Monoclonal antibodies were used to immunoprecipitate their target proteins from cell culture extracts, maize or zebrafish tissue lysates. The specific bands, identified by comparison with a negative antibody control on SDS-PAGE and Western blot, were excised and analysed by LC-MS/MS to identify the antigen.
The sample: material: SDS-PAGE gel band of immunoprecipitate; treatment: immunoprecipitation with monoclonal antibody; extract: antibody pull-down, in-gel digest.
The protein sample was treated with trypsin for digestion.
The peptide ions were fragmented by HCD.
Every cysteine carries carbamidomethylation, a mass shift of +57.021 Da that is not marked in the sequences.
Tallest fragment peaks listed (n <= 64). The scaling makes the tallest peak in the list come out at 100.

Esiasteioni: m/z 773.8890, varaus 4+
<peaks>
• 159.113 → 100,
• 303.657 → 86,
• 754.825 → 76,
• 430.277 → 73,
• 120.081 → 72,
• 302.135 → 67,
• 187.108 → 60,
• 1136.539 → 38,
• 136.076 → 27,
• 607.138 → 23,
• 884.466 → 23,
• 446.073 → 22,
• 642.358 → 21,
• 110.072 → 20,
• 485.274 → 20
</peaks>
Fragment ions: 430.277: y4, 642.358: y6 +PD, 884.466: y8 +QN, 1136.539: y10 +HD, 187.108: b2 +SV, 302.135: b3 +D, 159.113: a2, 110.072: immonium H, 120.081: immonium F, 136.076: immonium Y
Interpretation: SVDVTNTTFLLM[Oxidation]AASIYLHDQNPDAALR
Probability correct: 0.60
Competing matches: another sequence or form (prob. 0.40)
Measured neutral mass: 3091.527 Da